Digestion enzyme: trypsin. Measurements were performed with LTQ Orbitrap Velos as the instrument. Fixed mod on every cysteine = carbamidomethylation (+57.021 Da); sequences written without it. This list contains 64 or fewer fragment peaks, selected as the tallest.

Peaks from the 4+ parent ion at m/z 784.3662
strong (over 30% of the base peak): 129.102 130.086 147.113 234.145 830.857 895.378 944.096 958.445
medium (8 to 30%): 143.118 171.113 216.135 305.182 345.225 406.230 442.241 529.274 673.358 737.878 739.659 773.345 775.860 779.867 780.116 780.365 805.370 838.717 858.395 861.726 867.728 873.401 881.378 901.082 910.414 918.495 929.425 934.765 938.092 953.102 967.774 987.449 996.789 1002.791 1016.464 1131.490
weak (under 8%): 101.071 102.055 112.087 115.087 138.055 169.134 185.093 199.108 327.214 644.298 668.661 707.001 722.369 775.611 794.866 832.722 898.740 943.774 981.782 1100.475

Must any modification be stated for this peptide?
Negative.

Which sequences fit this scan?
1) GLRDSPSSSEDREEDEPSSRPVTSQTASK, probability 0.99

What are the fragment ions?
830.86: b15 2+
234.15: y2
129.10: y1-H2O
147.11: y1
895.38: b16 2+
130.09: y1-NH3
944.10: b26 3+
216.14: y2-H2O
910.41: b25 3+
305.18: y3
967.77: b27 3+
442.24: b4
673.36: y13 2+
143.12: a2
867.73: b24 3+
780.12: prec-NH3 4+
780.37: prec-NH3 4+ isotope
1131.49: b11
996.79: b28 3+
1016.46: b10
406.23: y4
737.88: y14 2+
739.66: b20 3+
918.50: y9
773.35: b14 2+
838.72: b23 3+
779.87: prec-H2O 4+
529.27: b5
171.11: b2
327.21: b3
101.07: imm. Q
644.30: b12 2+
722.37: y7
1100.48: b20-NH3 2+
112.09: imm. R-NH3
185.09: SP internal
102.06: imm. E
668.66: y18 3+
707.00: y19 3+